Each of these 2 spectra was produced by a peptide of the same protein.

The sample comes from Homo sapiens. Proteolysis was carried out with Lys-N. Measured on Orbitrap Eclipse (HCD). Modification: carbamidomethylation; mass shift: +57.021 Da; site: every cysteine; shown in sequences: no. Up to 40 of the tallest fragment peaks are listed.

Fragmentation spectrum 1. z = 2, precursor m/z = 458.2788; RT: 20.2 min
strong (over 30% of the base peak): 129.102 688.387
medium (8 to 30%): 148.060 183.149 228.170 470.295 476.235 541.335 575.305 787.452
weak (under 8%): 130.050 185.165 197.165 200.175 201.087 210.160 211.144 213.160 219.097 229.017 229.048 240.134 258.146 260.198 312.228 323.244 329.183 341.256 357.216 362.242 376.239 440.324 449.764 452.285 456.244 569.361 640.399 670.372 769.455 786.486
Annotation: 688.387 is y6, 476.235 is y4, 787.452 is y7, 575.305 is y5, 228.170 is b2, 470.295 is internal-LVKE, 148.060 is y1, 449.764 is precursor-NH3 2+, 219.097 is y2, 341.256 is b3, 440.324 is b4, 213.160 is internal-VL, 211.144 is b2-NH3, 240.134 is internal-KE-H2O, 329.183 is internal-KEA, 210.160 is b2-H2O, 200.175 is a2, 376.239 is b7-NH3 2+, 312.228 is internal-VLV, 670.372 is y6-H2O, 769.455 is y7-H2O, 201.087 is y2-H2O, 357.216 is internal-VKE, 258.146 is internal-KE, 185.165 is internal-VL-CO, 323.244 is b3-H2O, 130.050 is y1-H2O
Proposed sequence: KVLVKEAE
Est. probability: 99%

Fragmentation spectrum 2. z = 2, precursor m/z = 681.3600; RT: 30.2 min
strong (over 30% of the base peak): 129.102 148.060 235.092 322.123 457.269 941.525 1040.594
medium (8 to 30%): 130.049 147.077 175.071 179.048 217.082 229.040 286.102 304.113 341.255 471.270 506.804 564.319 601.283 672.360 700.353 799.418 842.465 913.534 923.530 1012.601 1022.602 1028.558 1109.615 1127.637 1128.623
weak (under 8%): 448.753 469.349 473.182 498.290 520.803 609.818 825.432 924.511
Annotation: 941.525 is b8, 1040.594 is b9, 148.060 is y1, 235.092 is y2, 322.123 is y3, 175.071 is internal-SS, 341.255 is b3, 1127.637 is b10, 471.270 is b8 2+, 217.082 is y2-H2O, 842.465 is b7, 304.113 is y3-H2O, 564.319 is b10 2+, 147.077 is internal-SS-CO, 913.534 is a8, 672.360 is precursor-H2O 2+, 1109.615 is b10-H2O, 130.049 is y1-H2O, 923.530 is b8-H2O, 1012.601 is a9, 1022.602 is b9-H2O, 469.349 is b4, 924.511 is b8-NH3, 520.803 is b9 2+, 825.432 is b7-NH3
Proposed sequence: KLVKEDEVVSSE
Est. probability: 99%

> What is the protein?
Reticulon-4 (RTN4, Q9NQC3).

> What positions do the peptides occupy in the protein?
KLVKEDEVVSSE (352-363), KVLVKEAE (971-978).

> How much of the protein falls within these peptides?
2% of the protein: 20 of 1192 residues.